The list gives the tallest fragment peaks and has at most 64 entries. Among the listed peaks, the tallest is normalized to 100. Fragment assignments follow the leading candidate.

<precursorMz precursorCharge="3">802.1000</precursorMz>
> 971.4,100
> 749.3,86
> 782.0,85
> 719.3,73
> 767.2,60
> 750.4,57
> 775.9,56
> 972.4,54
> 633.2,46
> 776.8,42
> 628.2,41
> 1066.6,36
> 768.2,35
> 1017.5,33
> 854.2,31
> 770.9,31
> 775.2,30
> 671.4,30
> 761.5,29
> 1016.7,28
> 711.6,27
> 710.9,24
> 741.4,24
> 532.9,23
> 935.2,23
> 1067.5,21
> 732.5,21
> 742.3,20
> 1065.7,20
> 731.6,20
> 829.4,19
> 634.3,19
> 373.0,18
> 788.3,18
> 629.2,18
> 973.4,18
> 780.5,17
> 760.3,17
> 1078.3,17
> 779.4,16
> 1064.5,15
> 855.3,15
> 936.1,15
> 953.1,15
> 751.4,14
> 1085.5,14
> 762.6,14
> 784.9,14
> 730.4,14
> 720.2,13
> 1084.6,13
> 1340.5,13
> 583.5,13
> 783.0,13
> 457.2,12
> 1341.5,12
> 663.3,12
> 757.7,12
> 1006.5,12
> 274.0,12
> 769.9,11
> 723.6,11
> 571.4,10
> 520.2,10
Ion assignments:
457.2: y4
571.4: y5 +N
628.2: y6 +G
741.4: y7 +L
854.2: y8 +L
1064.5: y10 +PI
532.9: y10++
583.5: y11++ +T
935.2: y17++
1016.7: y18++ +Y
274.0: b2 +(cam)-SE
373.0: b3 +V
1340.5: b11
719.3: b12++ +P
775.9: b13++ +I
629.2: y6 isotope
855.3: y8 isotope
1341.5: b11 isotope
Peptide matches:
* (cam)-SEVYYDKSPLTPILLGNPGRK, 65%
* SE(cam)VYYDKSPLTPILLGNPGRK, 5%
Neutral mass: 2403.278 Da

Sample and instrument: The peptides result from digestion with trypsin. Method used for fragmentation: CID. Fragment tolerance: 0.5 m/z.